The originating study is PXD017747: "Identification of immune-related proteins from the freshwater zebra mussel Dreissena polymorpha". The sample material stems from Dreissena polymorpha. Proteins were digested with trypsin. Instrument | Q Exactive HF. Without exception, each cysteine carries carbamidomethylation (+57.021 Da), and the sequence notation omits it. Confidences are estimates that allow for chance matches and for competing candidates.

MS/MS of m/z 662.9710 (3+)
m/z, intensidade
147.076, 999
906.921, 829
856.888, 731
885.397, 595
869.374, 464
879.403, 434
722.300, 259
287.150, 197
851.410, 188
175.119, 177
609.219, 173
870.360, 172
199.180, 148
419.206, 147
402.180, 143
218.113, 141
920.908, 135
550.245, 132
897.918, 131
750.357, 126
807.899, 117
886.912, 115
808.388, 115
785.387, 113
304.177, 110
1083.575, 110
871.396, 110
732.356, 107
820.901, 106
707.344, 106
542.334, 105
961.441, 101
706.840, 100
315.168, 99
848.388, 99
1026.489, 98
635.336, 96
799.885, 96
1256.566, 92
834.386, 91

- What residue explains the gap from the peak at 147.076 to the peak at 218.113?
  Measured gap 71.037 versus residue mass 71.037: a match to alanine (A).

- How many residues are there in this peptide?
  17 residues in total.

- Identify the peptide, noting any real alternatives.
  FRDMLSEFTERGQDGAQ 99%

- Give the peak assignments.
  m/z 147.08: y_1
m/z 218.11: y_2
m/z 961.44: y_9
m/z 304.18: b_2
m/z 419.21: b_3
m/z 550.25: b_4
m/z 750.36: b_6
m/z 879.40: b_7
m/z 1026.49: b_8
m/z 1256.57: b_10
m/z 706.84: b_11^2
m/z 856.89: b_14^2
m/z 885.40: b_15^2
m/z 920.91: b_16^2
m/z 287.15: b_2-NH3
m/z 402.18: b_3-NH3
m/z 732.36: b_6-H2O
m/z 848.39: b_14-NH3^2
m/z 851.41: a_7
m/z 707.34: b_11^2 isotope

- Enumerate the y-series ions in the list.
  y1, y2 and y9.

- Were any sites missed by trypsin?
  Count: 2. Location: after R2 and R11.